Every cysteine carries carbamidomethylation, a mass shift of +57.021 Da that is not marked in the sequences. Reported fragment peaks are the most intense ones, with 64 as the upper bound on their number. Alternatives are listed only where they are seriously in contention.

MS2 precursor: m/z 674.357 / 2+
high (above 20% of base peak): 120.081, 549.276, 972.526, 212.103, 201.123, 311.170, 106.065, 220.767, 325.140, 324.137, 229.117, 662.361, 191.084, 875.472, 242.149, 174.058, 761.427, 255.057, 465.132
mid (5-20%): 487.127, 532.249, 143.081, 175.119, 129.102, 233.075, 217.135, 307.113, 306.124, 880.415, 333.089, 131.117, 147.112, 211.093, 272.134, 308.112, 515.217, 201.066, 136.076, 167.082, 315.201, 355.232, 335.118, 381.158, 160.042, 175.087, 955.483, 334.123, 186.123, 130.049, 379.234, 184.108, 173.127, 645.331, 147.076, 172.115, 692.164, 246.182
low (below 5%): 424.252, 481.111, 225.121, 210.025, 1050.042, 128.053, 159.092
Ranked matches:
* DLFPNVLPYNR: 99%
Modifications: none; Chemical formula: C63H94N16O17; Share of listed intensity explained: 51%; Bonds covered: 7 of 10; Source protein: Serine/threonine protein kinase VPS15, putative (PF3D7_0823000, Q8IB64); Location: 93-103; Protein's organism: Plasmodium falciparum; Observed mass: 1346.699 Da; Residues whose order the peaks leave open: D1-L2, P8-N10
Fragment assignments: 120.08 [imm. F], 136.08 [imm. Y], 175.12 [y1], 184.11 [PN-28 internal], 201.12 [a2], 212.10 [PN internal], 229.12 [b2], 272.13 [y2-17], 311.17 [PNV internal], 424.25 [PNVL internal], 532.25 [y4-17], 549.28 [y4], 645.33 [y5-17], 662.36 [y5], 761.43 [y6], 875.47 [y7], 972.53 [y8]

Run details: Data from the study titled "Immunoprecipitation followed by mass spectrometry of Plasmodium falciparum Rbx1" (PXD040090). The sample was taken from Plasmodium falciparum 3D7. Interaction partners of the Plasmodium falciparum RING-box protein Rbx1 were identified by Myc-Trap immunoprecipitation from parasites episomally expressing myc-tagged PfRbx1. Wild type D10 parasites processed the same way served as the control, with three experiments each. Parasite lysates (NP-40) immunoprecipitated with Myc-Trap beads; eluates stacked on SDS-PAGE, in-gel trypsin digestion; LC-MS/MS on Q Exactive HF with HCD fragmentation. The sample: treatment: Myc-Trap immunoprecipitation; extract: anti-Myc immunoprecipitate eluate. The protein sample was treated with trypsin for digestion. Fragmentation by HCD; spectra measured on Q Exactive HF.